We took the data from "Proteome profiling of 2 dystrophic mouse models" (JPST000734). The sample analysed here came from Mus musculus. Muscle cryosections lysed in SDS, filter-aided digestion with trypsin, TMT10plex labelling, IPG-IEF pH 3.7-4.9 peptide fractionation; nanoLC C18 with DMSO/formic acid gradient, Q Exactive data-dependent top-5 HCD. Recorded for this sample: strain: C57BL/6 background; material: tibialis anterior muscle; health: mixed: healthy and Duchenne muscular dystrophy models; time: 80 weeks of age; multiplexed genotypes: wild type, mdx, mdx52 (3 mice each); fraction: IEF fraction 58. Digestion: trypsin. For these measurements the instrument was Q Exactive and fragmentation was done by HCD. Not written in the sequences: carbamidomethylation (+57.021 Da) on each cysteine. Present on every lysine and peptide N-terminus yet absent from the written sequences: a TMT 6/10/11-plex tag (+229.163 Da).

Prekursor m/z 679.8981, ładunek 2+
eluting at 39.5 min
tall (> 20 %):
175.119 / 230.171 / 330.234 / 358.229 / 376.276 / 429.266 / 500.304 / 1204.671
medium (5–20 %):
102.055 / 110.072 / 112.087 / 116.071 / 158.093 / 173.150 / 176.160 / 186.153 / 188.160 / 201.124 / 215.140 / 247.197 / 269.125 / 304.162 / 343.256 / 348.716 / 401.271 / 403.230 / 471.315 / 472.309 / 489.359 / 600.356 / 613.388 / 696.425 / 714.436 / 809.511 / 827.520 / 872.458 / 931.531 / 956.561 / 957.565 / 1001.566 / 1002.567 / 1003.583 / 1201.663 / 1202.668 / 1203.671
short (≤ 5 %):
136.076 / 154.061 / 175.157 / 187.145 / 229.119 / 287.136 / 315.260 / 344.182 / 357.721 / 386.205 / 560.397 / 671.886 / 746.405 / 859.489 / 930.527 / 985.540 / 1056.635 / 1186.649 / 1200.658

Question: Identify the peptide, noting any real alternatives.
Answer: QAALTLEVER, very strong

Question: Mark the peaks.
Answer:
mz,ion
102.055,imm. E
112.087,imm. R-NH3
158.093,y1-NH3
175.119,y1
187.145,int(LT-CO)
201.124,int(EV-CO)
215.140,int(LT)
229.119,int(EV)
230.171,tag ion
287.136,y2-NH3
304.162,y2
330.234,a1
344.182,int(TLE)
358.229,b1
386.205,y3-NH3
401.271,a2
403.230,y3
429.266,b2
472.309,a3
500.304,b3
613.388,b4
696.425,b5-H2O
714.436,b5
746.405,y6
809.511,b6-H2O
827.520,b6
859.489,y7
930.527,y8
956.561,b7
957.565,b7 isotope
1001.566,y9
1002.567,y9 isotope

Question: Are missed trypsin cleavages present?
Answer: None were missed.

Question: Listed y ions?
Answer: y1, y2, y3, y6, y7, y8 and y9.

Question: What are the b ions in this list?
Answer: b1, b2, b3, b4, b5, b6 and b7.

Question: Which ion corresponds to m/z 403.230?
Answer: Peak at m/z 403.230, assigned y3: the last 3 residues (VER), charge 1+.